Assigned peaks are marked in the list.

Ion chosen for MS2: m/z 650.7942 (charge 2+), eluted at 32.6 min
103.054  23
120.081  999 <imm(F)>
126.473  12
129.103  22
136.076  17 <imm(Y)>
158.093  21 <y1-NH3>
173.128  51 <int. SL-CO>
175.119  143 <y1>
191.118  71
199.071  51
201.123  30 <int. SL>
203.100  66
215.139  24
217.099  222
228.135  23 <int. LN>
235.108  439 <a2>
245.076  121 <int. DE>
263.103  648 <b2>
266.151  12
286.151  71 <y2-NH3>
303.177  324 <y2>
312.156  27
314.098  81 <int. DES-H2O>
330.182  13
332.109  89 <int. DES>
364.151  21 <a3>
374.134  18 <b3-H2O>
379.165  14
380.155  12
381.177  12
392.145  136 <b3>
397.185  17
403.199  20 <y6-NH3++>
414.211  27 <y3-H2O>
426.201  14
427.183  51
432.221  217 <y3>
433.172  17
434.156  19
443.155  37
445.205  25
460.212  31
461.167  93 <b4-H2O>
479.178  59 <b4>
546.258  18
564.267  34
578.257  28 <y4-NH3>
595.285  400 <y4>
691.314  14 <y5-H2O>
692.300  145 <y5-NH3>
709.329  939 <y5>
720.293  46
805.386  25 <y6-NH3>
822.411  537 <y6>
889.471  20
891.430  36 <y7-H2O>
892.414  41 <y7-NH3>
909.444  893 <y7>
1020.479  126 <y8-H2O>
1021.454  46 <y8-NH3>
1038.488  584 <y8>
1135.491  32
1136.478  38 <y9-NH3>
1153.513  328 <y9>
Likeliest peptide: FDESLNYEQR
How sure: 0.99
Other candidates: none found
Modified residues: none; Molecular formula: C56H81N15O21; Mass error: +0.5 ppm; Intensity explained: 89%; Protein: RNA helicase (SMACR_09221, A0A8S8ZEX8); Species: Sordaria macrospora; Measured neutral mass: 1299.574 Da; Stretches of unproven order: none

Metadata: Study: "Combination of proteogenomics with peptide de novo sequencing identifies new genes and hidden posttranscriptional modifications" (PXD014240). Biological source: Sordaria macrospora. Recorded for this sample: strain: R19027 (wild type); genotype: wild type; genome: PRJNA391581; material: mycelium; time: 7 days; medium: BMM liquid medium; method: trypsin digestion, pH 8. Proteolytic enzyme: trypsin.